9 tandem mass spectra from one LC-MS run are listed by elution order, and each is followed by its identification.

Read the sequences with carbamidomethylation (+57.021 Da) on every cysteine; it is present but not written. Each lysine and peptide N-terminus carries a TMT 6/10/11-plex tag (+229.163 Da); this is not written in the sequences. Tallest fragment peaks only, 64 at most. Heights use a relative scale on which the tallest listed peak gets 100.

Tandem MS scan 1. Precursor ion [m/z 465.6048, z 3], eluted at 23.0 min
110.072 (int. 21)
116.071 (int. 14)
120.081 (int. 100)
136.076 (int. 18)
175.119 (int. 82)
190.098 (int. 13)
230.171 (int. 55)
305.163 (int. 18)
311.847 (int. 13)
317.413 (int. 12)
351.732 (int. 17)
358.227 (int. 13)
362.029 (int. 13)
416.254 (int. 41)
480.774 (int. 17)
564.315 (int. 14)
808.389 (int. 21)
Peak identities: 175.119 [y1 +R] | 564.315 [y4 +ELF] | 808.389 [y6 +DE] | 351.732 [b2++ +KD] | 416.254 [b3++ +E] | 480.774 [b4++ +E] | 305.163 [y2-NH3] | 120.081 [immonium F] | 230.171 [intact tag]
Match: KDEELFR
Confidence: almost certain
Alternatives: nothing close
Molecular formula: C57[13C]8H105N13[15N]2O18 | Mass error: -3.2 ppm | From protein: Barrier-to-autointegration factor (banf1, Q6P026) | Species: Danio rerio | Residues the ladder does not order: L5-F6

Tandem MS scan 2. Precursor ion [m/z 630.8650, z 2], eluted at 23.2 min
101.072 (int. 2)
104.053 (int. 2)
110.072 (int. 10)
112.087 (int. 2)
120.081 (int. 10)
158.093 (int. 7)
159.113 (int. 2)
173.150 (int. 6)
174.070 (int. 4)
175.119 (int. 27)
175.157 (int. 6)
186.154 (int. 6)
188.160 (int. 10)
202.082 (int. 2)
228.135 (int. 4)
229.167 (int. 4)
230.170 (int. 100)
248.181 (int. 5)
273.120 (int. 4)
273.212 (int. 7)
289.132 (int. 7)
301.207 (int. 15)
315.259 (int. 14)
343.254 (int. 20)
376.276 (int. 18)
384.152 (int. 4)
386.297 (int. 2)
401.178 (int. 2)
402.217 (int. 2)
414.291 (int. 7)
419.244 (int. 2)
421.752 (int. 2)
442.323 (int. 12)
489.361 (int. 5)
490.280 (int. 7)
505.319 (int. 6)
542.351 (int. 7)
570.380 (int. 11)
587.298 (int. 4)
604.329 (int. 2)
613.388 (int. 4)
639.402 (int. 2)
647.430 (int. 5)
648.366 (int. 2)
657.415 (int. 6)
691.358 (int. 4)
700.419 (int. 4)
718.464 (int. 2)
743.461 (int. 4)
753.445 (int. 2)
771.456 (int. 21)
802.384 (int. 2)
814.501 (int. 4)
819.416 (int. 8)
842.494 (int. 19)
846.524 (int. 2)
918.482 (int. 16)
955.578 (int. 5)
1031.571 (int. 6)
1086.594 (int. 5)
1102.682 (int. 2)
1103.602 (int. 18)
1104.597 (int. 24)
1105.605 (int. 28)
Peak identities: 175.119 [y1 +R] | 419.244 [y3 +IM] | 490.280 [y4 +A] | 604.329 [y5 +N] | 691.358 [y6 +S] | 819.416 [y7 +Q] | 918.482 [y8 +V] | 343.254 [b1 +I] | 442.323 [b2 +V] | 570.380 [b3 +Q] | 657.415 [b4 +S] | 771.456 [b5 +N] | 842.494 [b6 +A] | 955.578 [b7 +I] | 158.093 [y1-NH3] | 289.132 [y2-NH3] | 402.217 [y3-NH3] | 587.298 [y5-NH3] | 802.384 [y7-NH3] | 639.402 [b4-H2O] | 753.445 [b5-H2O] | 315.259 [a1] | 743.461 [a5] | 814.501 [a6] | 273.120 [int(SNA)] | 401.178 [int(QSNA)] | 101.072 [immonium Q] | 104.053 [immonium M] | 112.087 [immonium R-NH3] | 230.170 [intact tag]
Match: IVQSNAIMR
Confidence: almost certain
Alternatives: nothing close
Molecular formula: C51[13C]4H98N15[15N]O15S | Mass error: -5.4 ppm | Residues the ladder does not order: none
Probable second peptide in the scan: ALQASALK, 2+, precursor 630.40. Ions: 376.276 [y1] | 414.291 [b2] | 489.361 [y2] | 542.351 [b3] | 613.388 [b4] | 647.430 [y4] | 700.419 [b5] | 718.464 [y5] | 846.524 [y6]

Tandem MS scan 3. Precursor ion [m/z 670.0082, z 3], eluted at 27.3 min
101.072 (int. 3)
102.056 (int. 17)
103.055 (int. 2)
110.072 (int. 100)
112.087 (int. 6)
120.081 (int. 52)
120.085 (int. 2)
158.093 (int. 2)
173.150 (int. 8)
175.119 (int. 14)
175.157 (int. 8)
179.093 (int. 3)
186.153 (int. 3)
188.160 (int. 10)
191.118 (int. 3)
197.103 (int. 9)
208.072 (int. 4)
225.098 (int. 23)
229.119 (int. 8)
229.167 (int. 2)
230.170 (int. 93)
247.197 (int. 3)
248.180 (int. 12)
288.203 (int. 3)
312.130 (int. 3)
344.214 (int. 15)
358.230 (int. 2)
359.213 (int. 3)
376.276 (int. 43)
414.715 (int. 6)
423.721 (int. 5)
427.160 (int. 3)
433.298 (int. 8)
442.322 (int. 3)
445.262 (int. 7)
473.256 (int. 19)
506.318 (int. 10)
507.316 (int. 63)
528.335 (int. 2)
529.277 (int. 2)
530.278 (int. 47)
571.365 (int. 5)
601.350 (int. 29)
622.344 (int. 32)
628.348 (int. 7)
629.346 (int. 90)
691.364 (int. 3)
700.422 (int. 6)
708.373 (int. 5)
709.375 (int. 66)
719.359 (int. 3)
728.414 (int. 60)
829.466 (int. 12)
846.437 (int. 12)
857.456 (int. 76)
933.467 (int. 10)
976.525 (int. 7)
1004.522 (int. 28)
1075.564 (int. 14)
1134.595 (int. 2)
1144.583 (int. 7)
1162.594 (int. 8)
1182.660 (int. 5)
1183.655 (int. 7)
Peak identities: 376.276 [y1 +K] | 507.316 [y2 +M] | 622.344 [y3 +D] | 709.375 [y4 +S] | 846.437 [y5 +H] | 423.721 [y5++] | 933.467 [y6 +S] | 344.214 [b1 +N] | 473.256 [b2 +E] | 530.278 [b3 +G] | 629.346 [b4 +V] | 728.414 [b5 +V] | 857.456 [b6 +E] | 1004.522 [b7 +F] | 1075.564 [b8 +A] | 1162.594 [b9 +S] | 691.364 [y4-H2O] | 414.715 [y5-H2O++] | 1144.583 [b9-H2O] | 445.262 [a2] | 601.350 [a4] | 700.422 [a5] | 829.466 [a6] | 976.525 [a7] | 1134.595 [a9] | 197.103 [int(SH-CO)] | 225.098 [int(SH)] | 229.119 [int(VE)] | 312.130 [int(SHS)] | 427.160 [int(SHSD)] | 102.056 [immonium E] | 110.072 [immonium H] | 120.081 [immonium F] | 230.170 [intact tag]
Match: NEGVVEFASHSDMK
Confidence: almost certain
Alternatives: nothing close
Molecular formula: C81[13C]8H140N20[15N]2O28S | Mass error: -5.4 ppm | From protein: Serine/arginine-rich splicing factor 5 (srsf5a, Q6TGT9) | Species: Danio rerio | Residues the ladder does not order: none

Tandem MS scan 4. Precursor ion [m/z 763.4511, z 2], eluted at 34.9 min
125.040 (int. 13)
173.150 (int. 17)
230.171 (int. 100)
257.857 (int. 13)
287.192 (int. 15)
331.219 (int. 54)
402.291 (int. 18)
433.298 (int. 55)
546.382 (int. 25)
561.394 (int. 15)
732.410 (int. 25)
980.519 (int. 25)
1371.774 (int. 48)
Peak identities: 433.298 [y2 +GK] | 546.382 [y3 +I] | 331.219 [b1 +T] | 732.410 [b5] | 980.519 [b7 +FT] | 402.291 [a2] | 230.171 [intact tag]
Match: TVTNSFTIGK
Confidence: highly likely
Alternatives: nothing close
Molecular formula: C63[13C]8H118N14[15N]2O20 | Mass error: -2.7 ppm | From protein: Fatty acid-binding protein 10-A, liver basic (fabp10a, Q9I8L5) | Species: Danio rerio | Residues the ladder does not order: V2-S5, F6-T7, G9-K10

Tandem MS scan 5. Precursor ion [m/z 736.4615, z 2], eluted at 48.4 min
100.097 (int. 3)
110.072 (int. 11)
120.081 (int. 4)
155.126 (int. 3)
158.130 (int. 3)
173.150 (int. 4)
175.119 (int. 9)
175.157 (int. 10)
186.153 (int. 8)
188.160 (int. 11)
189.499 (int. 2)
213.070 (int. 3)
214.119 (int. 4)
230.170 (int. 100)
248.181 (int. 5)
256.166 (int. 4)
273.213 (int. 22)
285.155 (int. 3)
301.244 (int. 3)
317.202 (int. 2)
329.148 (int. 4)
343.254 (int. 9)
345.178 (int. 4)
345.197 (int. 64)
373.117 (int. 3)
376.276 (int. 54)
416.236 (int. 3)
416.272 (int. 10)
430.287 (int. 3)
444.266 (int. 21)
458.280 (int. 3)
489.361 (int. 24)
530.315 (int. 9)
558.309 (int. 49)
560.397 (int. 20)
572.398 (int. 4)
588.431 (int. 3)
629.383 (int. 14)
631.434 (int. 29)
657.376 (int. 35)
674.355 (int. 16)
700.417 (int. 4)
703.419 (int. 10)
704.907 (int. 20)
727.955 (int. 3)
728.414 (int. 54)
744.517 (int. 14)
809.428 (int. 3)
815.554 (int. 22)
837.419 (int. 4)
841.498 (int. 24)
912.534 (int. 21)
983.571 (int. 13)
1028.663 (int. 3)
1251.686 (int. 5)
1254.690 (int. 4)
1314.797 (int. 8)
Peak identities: 376.276 [y1 +K] | 489.361 [y2 +I] | 560.397 [y3 +A] | 631.434 [y4 +A] | 744.517 [y5 +I] | 815.554 [y6 +A] | 1028.663 [y8 +NV] | 345.197 [b1 +D] | 444.266 [b2 +V] | 558.309 [b3 +N] | 657.376 [b4 +V] | 728.414 [b5 +A] | 841.498 [b6 +I] | 912.534 [b7 +A] | 983.571 [b8 +A] | 317.202 [a1] | 416.272 [a2] | 530.315 [a3] | 629.383 [a4] | 700.417 [a5] | 727.955 [precursor-NH3++] | 214.119 [int(VN)] | 256.166 [int(AIA)] | 285.155 [int(NVA)] | 230.170 [intact tag]
Match: DVNVAIAAIK
Confidence: almost certain
Alternatives: nothing close
Molecular formula: C61[13C]8H120N14[15N]2O18 | Mass error: -6.2 ppm | Residues the ladder does not order: none

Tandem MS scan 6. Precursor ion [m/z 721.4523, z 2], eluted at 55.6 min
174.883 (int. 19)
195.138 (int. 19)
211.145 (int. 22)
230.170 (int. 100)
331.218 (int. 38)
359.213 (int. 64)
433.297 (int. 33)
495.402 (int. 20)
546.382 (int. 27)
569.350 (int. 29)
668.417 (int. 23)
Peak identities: 433.297 [y2 +GK] | 546.382 [y3 +L] | 359.213 [b1 +E] | 569.350 [b3 +PL] | 668.417 [b4 +V] | 331.218 [a1] | 211.145 [int(PL)] | 230.170 [intact tag]
Match: EPLVVELGK
Confidence: almost certain
Alternatives: nothing close
Molecular formula: C61[13C]8H118N12[15N]2O18 | Mass error: -4.0 ppm | From protein: peptidylprolyl isomerase (fkbp11, Q7ZZA3) | Species: Danio rerio | Residues the ladder does not order: P2-L3, V5-E6, G8-K9

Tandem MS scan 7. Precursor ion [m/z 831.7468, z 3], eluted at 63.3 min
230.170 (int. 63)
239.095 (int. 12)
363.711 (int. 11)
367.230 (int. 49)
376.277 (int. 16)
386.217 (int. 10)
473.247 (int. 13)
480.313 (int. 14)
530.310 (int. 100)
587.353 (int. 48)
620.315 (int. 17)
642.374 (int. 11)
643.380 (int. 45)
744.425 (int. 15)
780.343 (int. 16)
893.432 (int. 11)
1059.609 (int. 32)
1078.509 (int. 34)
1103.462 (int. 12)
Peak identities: 386.217 [y3 +PNR] | 473.247 [y4 +S] | 620.315 [y5 +F] | 780.343 [y6 +C] | 893.432 [y7 +L] | 1078.509 [y9 +NA] | 367.230 [b1 +H] | 480.313 [b2 +L] | 643.380 [b3 +Y] | 744.425 [b4 +T] | 363.711 [b4-H2O++] | 230.170 [intact tag]
Match: HLYTLDGGDTINALCFSPNR
Confidence: almost certain
Alternatives: nothing close
Molecular formula: C106[13C]4H170N29[15N]O34S | Mass error: -5.4 ppm | From protein: Small ribosomal subunit protein RACK1 (gnb2l1, O42248) | Species: Danio rerio | Residues the ladder does not order: L5-I11, N12-A13, P18-R20

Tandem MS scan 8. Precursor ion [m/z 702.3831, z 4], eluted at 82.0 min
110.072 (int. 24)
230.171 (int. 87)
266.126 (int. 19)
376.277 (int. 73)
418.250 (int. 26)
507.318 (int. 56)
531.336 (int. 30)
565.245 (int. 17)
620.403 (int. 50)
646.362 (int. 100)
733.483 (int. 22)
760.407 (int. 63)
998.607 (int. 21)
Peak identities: 376.277 [y1 +K] | 507.318 [y2 +M] | 620.403 [y3 +L] | 733.483 [y4 +L] | 998.607 [y6 +HQ] | 418.250 [b2 +ST] | 531.336 [b3 +L] | 646.362 [b4 +D] | 760.407 [b5 +N] | 266.126 [int(HQ)] | 110.072 [immonium H] | 230.171 [intact tag]
Match: STLDNTSTVQYAANIHQLLMK
Confidence: highly likely
Alternatives: nothing close
Molecular formula: C117[13C]8H206N30[15N]2O38S | Mass error: -2.4 ppm | From protein: Dynein light chain roadblock (dynlrb1, Q7ZUX8) | Species: Danio rerio | Residues the ladder does not order: S1-T2, T6-I15, H16-Q17

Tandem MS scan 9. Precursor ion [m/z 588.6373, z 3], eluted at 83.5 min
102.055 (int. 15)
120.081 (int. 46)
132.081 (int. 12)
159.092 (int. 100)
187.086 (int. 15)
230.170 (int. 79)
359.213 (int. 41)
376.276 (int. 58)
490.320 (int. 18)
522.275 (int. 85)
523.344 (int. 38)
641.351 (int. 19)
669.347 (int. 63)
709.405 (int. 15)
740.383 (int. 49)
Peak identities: 376.276 [y1 +K] | 523.344 [y2 +F] | 709.405 [y4 +GE] | 359.213 [b1 +E] | 522.275 [b2 +Y] | 669.347 [b3 +F] | 740.383 [b4 +A] | 641.351 [a3] | 102.055 [immonium E] | 120.081 [immonium F] | 159.092 [immonium W] | 230.170 [intact tag]
Match: EYFAWEGEFK
Confidence: almost certain
Alternatives: nothing close
Molecular formula: C80[13C]8H120N14[15N]2O22 | Mass error: -4.0 ppm | From protein: Elongation factor 1-gamma (eef1g, Q6PE25) | Species: Danio rerio | Residues the ladder does not order: W5-E6, G7-E8

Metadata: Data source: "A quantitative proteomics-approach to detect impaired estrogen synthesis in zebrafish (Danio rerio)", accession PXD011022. organism=Danio rerio. The sample: material: testis; time: 21 days exposure. For digestion, trypsin was used. Acquired on Q Exactive.